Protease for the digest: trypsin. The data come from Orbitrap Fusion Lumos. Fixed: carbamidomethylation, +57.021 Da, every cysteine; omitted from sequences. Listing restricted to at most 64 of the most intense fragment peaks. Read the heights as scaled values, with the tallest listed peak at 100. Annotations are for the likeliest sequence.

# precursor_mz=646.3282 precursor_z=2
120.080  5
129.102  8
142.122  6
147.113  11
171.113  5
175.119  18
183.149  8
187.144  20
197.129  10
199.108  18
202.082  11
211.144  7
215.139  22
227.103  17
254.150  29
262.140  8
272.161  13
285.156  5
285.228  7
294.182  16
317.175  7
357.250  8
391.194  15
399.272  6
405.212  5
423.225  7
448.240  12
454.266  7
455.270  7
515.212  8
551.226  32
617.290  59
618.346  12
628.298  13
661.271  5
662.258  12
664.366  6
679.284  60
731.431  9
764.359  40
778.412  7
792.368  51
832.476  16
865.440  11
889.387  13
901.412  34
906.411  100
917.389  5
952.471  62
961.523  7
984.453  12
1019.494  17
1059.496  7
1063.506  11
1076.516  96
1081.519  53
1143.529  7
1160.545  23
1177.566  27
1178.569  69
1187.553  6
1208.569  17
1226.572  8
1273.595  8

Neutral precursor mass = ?
1290.642 Da. Working: subtract the proton mass 1.00728 from the m/z, then multiply by 2.

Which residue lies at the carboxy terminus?
Lysine, written K.

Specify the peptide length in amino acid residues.
11 residues long.

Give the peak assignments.
147.113 [y1] | 294.182 [y2] | 423.225 [y3] | 664.366 [y5] | 778.412 [y6] | 865.440 [y7] | 952.471 [y8] | 1081.519 [y9] | 1178.569 [y10] | 211.144 [b2] | 628.298 [b6] | 129.102 [y1-H2O] | 405.212 [y3-H2O] | 1063.506 [y9-H2O] | 183.149 [a2] | 515.212 [internal PESSN] | 120.080 [Imm-F]

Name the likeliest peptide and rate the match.
- LPESSNIQEFK, probability 99%
Likely interfering peptide: LTGLNLQCSER, 2+, precursor 645.83. Ions: 175.119 [y1] | 215.139 [b2] | 272.161 [b3] | 391.194 [y3] | 551.226 [y4] | 679.284 [y5] | 792.368 [y6] | 906.411 [y7] | 1019.494 [y8] | 1076.516 [y9] | 1177.566 [y10]